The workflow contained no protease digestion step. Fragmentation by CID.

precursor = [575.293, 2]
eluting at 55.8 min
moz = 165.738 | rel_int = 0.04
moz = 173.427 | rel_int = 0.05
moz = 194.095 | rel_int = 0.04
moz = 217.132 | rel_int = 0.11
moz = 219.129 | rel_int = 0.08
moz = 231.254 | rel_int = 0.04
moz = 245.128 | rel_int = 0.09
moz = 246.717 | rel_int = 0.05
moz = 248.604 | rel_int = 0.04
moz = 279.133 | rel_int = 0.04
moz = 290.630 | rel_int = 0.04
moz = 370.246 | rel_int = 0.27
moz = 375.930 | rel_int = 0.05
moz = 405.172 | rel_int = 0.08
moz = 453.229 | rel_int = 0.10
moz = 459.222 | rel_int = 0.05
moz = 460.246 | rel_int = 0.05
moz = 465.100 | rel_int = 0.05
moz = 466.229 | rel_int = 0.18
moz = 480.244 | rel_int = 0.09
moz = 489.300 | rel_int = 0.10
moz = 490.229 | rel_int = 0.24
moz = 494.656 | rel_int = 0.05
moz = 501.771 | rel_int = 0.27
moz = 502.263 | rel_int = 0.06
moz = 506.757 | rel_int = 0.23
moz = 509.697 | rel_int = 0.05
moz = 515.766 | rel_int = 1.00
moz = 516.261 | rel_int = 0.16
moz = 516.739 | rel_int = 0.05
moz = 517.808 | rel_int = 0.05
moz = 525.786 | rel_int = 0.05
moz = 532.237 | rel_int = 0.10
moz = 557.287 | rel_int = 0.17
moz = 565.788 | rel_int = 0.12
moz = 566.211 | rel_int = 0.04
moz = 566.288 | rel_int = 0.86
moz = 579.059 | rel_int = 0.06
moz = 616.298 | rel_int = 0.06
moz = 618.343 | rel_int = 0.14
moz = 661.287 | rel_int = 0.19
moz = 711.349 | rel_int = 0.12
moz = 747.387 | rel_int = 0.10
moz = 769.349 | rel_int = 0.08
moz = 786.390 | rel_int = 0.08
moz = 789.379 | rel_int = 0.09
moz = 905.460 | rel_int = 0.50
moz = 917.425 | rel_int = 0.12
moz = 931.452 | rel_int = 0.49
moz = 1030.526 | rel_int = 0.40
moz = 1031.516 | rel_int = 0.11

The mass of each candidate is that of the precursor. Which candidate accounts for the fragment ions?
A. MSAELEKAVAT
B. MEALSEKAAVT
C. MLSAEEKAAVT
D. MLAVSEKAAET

It's C: MLSAEEKAAVT. Looking at matched b and y ions, we get 8 for A, 9 for B, 13 for C and 6 for D.

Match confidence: firm
Peak annotations: 515.766 b10²⁺, 566.288 precursor-H2O²⁺, 905.460 y9, 931.452 b9, 1030.526 b10, 370.246 internal KAAV, 506.757 b10-H2O²⁺, 661.287 b6, 466.229 b9²⁺, 618.343 y6, 747.387 y7, 453.229 y9²⁺, 532.237 b5, 489.300 y5, 789.379 b7, 245.128 b2